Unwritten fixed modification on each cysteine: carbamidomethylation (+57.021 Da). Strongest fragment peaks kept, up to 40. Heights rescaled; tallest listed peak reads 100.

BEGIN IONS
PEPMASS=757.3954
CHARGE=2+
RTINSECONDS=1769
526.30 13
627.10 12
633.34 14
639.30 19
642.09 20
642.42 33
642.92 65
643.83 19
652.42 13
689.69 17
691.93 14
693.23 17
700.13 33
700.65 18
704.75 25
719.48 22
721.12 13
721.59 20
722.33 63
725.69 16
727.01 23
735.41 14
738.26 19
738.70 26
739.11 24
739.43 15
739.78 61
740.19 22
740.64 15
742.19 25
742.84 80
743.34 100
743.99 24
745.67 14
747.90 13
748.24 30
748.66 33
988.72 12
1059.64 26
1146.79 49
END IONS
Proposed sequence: MVHSALDTENKIR, firm
PTMs: none
Formula: C63H108N20O21S
Calculated monoisotopic mass: 1512.7719 Da
Cleavages seen: 6 of 12
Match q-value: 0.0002
From protein: (thale cress) hypothetical protein (AXX17_At5g56720, A0A178UDG0)
Protein's organism: Arabidopsis thaliana
Measured neutral mass: 1512.776 Da
Fragment matches:
mz,ion
526.30,b5
639.30,b6
642.42,y11^2
691.93,y12^2
748.66,precursor-H2O^2
988.72,y8
1059.64,y9
1146.79,y10

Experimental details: The biological material was derived from Arabidopsis thaliana. The study searches for proteins interacting with ARGONAUTE 1 (AGO1) in Arabidopsis seedlings grown under copper deficiency or copper sufficiency. Twin-Strep-tagged AGO1 complexes from independent transgenic lines were affinity purified and identified by tandem MS, with a TST-GFP line as a control for nonspecific binding. The sample: strain: Col-0; material: seedlings; time: 12 days growth; extract: Strep-Tactin affinity purification of TST-AGO1 complexes. The digesting enzyme was trypsin. Measured on Orbitrap Fusion (CID). The fragment scans are low resolution (about ±0.5 m/z).